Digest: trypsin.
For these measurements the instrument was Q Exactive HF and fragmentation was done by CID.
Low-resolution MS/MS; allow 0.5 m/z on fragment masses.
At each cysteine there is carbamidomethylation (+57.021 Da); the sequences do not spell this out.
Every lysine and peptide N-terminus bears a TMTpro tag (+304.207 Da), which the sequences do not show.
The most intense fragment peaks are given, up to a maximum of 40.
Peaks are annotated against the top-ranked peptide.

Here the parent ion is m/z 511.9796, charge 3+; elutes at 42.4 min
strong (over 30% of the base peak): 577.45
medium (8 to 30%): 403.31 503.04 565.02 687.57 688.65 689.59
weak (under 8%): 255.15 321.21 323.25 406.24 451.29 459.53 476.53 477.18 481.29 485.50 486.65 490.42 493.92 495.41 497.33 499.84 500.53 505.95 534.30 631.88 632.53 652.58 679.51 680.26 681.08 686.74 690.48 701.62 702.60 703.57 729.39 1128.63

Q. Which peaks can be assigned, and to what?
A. y4(2+) at 403.31; y7 +PPE at 1128.63; y7(2+) at 565.02; b1 +T at 406.24; b2 +P at 503.04; b4 +PE at 729.39; b6(2+) +TK at 631.88; y3-17 at 687.57; precursor-18(3+) at 505.95

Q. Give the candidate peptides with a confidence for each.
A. TPPETKPR
ID confidence: confident

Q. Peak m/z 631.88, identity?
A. Identity of m/z 631.88: b6(2+) - the first 6 residues (TPPETK), charge 2+.

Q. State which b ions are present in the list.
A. b1, b2, b4 and b6.

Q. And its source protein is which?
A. Synaptosomal-associated protein 47 (SNAP47, Q5SQN1), residues 231 to 238.